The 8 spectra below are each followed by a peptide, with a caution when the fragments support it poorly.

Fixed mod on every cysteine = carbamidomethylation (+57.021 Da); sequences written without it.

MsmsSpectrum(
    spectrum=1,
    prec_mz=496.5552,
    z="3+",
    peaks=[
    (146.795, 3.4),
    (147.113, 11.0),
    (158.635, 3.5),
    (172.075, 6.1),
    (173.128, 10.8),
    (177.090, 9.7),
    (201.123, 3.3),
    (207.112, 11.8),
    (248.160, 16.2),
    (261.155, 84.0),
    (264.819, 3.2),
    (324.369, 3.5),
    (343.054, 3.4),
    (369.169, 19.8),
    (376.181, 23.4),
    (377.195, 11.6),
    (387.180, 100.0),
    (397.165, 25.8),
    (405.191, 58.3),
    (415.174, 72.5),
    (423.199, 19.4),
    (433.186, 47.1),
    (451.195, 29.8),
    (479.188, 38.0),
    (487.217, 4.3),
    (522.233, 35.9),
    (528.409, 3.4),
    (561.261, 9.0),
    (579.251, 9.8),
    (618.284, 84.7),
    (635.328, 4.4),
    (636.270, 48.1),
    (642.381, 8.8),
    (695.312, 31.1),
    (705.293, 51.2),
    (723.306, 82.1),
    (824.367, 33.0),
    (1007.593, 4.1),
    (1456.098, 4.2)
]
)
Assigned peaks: 147.11 (y1), 261.16 (y2), 376.18 (y3), 487.22 (y4-NH3), 522.23 (b4), 561.26 (y5), 579.25 (b5), 618.28 (y6), 636.27 (b6), 695.31 (a7), 705.29 (b7-H2O), 723.31 (b7)
Peptide: RSYDGGSFGGQN(+0.98)NK (prob. 0.90); alternatively RSYDGGSFGGQNN(+0.98)K (prob. 0.05)
Positional isomers that this scan does not fully resolve.
Chemical formula: C61H90N20O24 | Bonds covered: 9 of 13

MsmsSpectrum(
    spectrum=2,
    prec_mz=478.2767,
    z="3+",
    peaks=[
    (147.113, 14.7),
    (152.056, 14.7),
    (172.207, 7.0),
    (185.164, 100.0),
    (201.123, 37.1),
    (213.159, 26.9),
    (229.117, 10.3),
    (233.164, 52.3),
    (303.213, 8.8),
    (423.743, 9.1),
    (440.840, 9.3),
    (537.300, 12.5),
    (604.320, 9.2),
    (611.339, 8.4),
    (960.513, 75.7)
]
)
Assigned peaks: 147.11 (y1), 185.16 (a2), 201.12 (N(+0.98)I-CO internal), 213.16 (b2), 229.12 (N(+0.98)I internal), 303.21 (y2), 537.30 (y9 2+), 960.51 (y8)
Peptide: IVFLNSN(+0.98)IIDRK (prob. 0.55); alternatively IVFLN(+0.98)SNIIDRK (prob. 0.35)
Positional isomers that this scan does not fully resolve.

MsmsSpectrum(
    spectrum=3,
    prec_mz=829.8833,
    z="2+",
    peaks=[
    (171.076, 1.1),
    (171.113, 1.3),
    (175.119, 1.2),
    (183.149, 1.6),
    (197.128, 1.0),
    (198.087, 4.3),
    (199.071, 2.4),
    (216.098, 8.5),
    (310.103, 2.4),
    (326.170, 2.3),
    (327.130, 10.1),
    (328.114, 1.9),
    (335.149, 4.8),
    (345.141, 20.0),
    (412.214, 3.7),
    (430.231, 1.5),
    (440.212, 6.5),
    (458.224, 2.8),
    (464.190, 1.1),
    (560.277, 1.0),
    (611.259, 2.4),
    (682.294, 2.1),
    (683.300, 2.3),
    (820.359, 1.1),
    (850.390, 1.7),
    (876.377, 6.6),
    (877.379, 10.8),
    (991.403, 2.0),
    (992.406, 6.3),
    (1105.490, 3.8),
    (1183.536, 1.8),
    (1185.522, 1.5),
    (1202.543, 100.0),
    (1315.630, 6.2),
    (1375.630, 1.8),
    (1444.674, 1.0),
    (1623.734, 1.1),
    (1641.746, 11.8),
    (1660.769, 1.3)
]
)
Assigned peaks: 175.12 (y1), 198.09 (b2-H2O), 199.07 (b2-NH3), 216.10 (b2), 326.17 (PLN(+0.98) internal), 327.13 (b3-H2O), 328.11 (b3-NH3), 335.15 (y2), 345.14 (b3), 430.23 (a4), 440.21 (b4-H2O), 458.22 (b4), 464.19 (y3), 611.26 (y4), 682.29 (y5), 876.38 (y7), 991.40 (y8), 1183.54 (y10-H2O)
Peptide: QSEIPLN(+0.98)GHAFECR (prob. 0.40); alternatively other (prob. 0.60)

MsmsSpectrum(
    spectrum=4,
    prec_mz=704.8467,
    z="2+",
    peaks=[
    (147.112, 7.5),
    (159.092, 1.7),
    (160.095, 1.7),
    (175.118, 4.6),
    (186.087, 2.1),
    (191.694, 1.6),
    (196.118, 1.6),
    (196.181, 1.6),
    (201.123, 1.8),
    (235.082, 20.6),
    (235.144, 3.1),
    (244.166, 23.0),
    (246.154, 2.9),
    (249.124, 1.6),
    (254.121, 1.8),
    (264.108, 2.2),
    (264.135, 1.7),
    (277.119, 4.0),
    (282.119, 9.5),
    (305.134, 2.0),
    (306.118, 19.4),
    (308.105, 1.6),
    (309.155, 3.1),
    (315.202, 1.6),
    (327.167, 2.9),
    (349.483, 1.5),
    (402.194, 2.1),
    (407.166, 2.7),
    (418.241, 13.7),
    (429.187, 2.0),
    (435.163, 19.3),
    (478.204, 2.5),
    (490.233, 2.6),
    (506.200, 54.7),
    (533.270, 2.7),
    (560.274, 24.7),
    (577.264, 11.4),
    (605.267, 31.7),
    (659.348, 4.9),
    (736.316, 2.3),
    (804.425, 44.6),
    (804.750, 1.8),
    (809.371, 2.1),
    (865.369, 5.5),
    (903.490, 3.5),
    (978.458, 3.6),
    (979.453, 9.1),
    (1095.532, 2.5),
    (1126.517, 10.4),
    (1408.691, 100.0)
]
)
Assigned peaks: 147.11 (y1), 235.08 (b2), 244.17 (y2), 306.12 (b3), 309.16 (PTQ-H2O internal), 315.20 (y3), 327.17 (PTQ internal), 407.17 (a4), 435.16 (b4), 478.20 (a5), 490.23 (PTQY internal), 506.20 (b5), 605.27 (b6), 804.43 (y7), 903.49 (y8), 1408.69 (parent)
Peptide: HN(-17.03)AEAVPTQYAPK (prob. 0.70); alternatively other (prob. 0.30)

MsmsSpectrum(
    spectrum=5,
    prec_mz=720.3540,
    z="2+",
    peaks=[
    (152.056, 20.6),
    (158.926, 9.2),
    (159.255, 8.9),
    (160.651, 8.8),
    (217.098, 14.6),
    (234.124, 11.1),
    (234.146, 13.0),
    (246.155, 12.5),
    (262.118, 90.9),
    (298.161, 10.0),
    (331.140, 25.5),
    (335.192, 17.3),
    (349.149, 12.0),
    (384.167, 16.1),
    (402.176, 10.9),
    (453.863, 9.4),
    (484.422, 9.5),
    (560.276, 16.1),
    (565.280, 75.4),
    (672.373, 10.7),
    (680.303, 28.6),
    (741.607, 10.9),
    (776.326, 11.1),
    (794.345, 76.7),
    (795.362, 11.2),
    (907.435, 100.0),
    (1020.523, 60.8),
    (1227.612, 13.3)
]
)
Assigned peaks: 234.12 (a2), 234.15 (y2), 262.12 (b2), 331.14 (b3-H2O), 335.19 (y3), 349.15 (b3), 402.18 (b4-H2O), 565.28 (y5), 680.30 (y6), 794.35 (y7), 907.44 (y8), 1020.52 (y9)
Peptide: FNSAILNN(+0.98)TETSK (prob. 0.95)
Chemical formula: C61H98N16O24 | Bonds covered: 9 of 12

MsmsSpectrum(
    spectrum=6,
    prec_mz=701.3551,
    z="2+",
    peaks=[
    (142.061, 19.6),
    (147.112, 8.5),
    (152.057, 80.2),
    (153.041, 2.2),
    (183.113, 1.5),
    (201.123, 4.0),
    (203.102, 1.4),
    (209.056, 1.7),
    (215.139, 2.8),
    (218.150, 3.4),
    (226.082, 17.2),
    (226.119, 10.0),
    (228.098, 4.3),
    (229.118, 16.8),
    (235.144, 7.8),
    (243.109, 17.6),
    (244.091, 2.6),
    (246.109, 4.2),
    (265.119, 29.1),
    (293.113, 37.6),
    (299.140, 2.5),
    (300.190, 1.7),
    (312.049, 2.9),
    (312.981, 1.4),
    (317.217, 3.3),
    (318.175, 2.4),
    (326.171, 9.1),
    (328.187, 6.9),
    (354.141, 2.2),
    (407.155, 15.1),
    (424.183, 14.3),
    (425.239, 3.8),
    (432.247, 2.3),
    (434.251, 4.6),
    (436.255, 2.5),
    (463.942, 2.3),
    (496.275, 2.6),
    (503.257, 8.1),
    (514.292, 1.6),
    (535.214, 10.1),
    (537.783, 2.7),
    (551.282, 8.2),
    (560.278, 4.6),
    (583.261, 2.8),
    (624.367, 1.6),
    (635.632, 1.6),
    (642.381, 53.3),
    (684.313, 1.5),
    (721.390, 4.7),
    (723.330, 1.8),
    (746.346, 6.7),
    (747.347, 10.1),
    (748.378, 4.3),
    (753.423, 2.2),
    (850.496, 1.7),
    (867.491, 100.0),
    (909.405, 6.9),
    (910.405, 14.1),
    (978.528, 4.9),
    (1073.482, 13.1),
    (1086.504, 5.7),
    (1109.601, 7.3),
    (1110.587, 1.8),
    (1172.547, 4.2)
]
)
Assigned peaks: 147.11 (y1), 201.12 (y2-NH3), 218.15 (y2), 226.12 (QP internal), 229.12 (LD internal), 243.11 (NQ internal), 244.09 (Q(+0.98)N internal), 265.12 (a2), 293.11 (b2), 300.19 (y3-NH3), 317.22 (y3), 326.17 (PLD internal), 328.19 (LDV internal), 407.16 (b3), 425.24 (PLDV internal), 432.25 (y4), 434.25 (y8 2+), 436.26 (PQPL internal), 496.28 (PLDVA internal), 535.21 (b4), 551.28 (PQPLD internal), 624.37 (y6-H2O), 642.38 (y6), 867.49 (y8), 978.53 (y9-NH3), 1109.60 (y10)
Peptide: YQ(+0.98)NQPQPLDVAK (prob. 0.99)
Chemical formula: C62H96N16O21 | Bonds covered: 8 of 11

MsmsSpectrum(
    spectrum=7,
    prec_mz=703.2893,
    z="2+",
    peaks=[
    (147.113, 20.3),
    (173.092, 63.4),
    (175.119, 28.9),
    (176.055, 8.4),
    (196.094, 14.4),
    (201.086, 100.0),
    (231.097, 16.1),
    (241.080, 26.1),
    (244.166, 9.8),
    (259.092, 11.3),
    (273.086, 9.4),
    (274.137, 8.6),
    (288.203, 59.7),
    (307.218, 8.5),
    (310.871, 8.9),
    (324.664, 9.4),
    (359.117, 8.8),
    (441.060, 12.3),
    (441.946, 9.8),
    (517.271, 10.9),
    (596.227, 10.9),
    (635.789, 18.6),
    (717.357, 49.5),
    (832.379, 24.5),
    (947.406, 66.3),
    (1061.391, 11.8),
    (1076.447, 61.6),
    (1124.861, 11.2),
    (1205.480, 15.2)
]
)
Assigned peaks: 173.09 (a2), 175.12 (y1), 201.09 (b2), 231.10 (EE-CO internal), 241.08 (EE-H2O internal), 259.09 (EE internal), 288.20 (y2), 359.12 (Q(+0.98)ND internal), 517.27 (y4), 717.36 (y6), 832.38 (y7), 947.41 (y8), 1076.45 (y9), 1205.48 (y10)
Peptide: AEEEDDAQ(+0.98)NDIR (prob. 0.80); alternatively AEEEDDAQN(+0.98)DIR (prob. 0.15)
Positional isomers that this scan does not fully resolve.

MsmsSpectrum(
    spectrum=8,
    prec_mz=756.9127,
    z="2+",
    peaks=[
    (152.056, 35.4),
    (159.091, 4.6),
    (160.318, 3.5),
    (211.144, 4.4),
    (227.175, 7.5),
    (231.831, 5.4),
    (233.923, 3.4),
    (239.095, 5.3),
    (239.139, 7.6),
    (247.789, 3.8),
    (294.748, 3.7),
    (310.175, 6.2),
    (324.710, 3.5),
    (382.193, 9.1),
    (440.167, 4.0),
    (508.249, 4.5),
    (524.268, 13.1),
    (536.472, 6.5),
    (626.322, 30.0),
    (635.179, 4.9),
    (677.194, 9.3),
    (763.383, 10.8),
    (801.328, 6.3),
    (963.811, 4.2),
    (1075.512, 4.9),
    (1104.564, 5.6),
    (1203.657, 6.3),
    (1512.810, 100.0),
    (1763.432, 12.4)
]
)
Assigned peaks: 211.14 (a2), 239.14 (b2), 310.18 (b3), 382.19 (y6 2+), 524.27 (b5), 626.32 (y5), 763.38 (y6), 1104.56 (y9), 1203.66 (y10), 1512.81 (parent)
Peptide: (+27.99)-PLAVDLLHPEPQR (prob. 0.85); alternatively other (prob. 0.15)
Chemical formula: C68H109N19O20 | Bonds covered: 6 of 12

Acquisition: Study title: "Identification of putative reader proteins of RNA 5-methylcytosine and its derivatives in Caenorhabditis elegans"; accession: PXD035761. Sample from Caenorhabditis elegans. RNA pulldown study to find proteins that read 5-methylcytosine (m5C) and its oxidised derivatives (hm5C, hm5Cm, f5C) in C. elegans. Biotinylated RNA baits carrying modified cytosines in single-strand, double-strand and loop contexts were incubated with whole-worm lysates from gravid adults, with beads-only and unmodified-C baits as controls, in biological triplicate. Digestion was done with trypsin. The peptides were measured on Q Exactive. Charge deconvolution was applied to those fragments whose charge was readable.